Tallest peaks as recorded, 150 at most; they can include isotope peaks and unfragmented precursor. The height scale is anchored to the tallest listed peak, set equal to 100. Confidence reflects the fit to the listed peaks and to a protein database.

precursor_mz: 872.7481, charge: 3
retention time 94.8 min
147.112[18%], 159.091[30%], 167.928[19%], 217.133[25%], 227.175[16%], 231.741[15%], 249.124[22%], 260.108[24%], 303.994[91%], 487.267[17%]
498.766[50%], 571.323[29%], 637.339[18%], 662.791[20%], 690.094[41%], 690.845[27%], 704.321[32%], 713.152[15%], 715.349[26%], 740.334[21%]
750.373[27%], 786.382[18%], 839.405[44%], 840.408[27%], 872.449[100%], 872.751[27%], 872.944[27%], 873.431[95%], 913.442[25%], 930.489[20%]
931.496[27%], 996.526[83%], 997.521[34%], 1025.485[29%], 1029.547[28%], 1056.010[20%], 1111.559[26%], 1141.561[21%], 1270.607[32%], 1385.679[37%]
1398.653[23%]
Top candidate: DM[Oxidation]QHLVVWTSEYDPLANNPGWK
Reliability: very likely, 90%
PTMs: oxidation on M2 | Formula: C118H170N30O36S | Intensity explained: 33% | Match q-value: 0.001 | Protein: Neuroendocrine convertase 1 (PCSK1, Q9GLR1) | Organism: Bos taurus | Measured neutral mass: 2615.222 Da
Identified fragments:
y9: 996.526
y9^2+: 498.766
b7: 839.405
y9 iso1: 997.521
imm(W): 159.091
b8: 1025.485
b7 iso1: 840.408
y6: 715.349
y10: 1111.559
b6: 740.334
b11-H2O^2+: 662.791
y1: 147.112
y7: 786.382
y4: 487.267

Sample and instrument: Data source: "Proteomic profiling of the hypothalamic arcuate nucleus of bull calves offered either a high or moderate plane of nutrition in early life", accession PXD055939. The sample was taken from Bos taurus. Sample conditions: material: hypothalamic arcuate nucleus. For digestion, trypsin was used. Spectra were acquired by HCD fragmentation; the instrument was Q Exactive HF.